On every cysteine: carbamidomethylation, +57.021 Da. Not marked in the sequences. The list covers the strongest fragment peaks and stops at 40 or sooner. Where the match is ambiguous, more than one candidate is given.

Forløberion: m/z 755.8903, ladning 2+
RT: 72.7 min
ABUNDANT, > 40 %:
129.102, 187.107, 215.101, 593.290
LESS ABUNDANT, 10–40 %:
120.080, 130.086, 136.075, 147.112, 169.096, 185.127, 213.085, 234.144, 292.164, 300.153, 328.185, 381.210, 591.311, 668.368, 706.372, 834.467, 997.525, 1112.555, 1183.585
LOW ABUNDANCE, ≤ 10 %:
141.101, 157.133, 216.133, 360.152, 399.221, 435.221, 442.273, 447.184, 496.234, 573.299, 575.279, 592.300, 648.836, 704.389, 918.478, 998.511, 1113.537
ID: DVIADYKLPDFSK
Probability correct: 99%
Precursor error: -3.6 ppm
Share of listed intensity explained: 89%
Backbone bonds with an ion: 11 of 12
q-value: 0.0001
Residues the ladder does not order: D1-V2
Peak identities: 147.112 -> y(1)+, 234.144 -> y(2)+, 381.210 -> y(3)+, 496.234 -> y(4)+, 593.290 -> y(5)+, 706.372 -> y(6)+, 834.467 -> y(7)+, 997.525 -> y(8)+, 1112.555 -> y(9)+, 1183.585 -> y(10)+, 592.300 -> y(10)++, 648.836 -> y(11)++, 215.101 -> b(2)+, 328.185 -> b(3)+, 399.221 -> b(4)+, 918.478 -> b(8)+, 129.102 -> y(1)-H2O+, 130.086 -> y(1)-NH3+, 216.133 -> y(2)-H2O+, 575.279 -> y(5)-H2O+, 998.511 -> b(9)-NH3+, 1113.537 -> b(10)-NH3+, 187.107 -> a(2)+, 157.133 -> IA-CO internal, 185.127 -> IA internal, 213.085 -> PD internal, 292.164 -> YK internal, 300.153 -> IAD internal, 360.152 -> PDF internal, 447.184 -> PDFS internal, 120.080 -> immonium F, 136.075 -> immonium Y

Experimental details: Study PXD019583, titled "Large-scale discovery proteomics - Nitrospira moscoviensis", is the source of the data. Species of origin: Nitrospira moscoviensis. Recorded for this sample: run type: fraction series; strain: M-1; genome: NZ_CP011801.1; material: cells; medium: NOB mineral salts medium with nitrite; setting: membrane bioreactor, steady state; extract: soluble protein fraction, high pH reversed-phase fractionated; fraction: high pH fraction 4. Digest: trypsin. Source instrument: Q Exactive.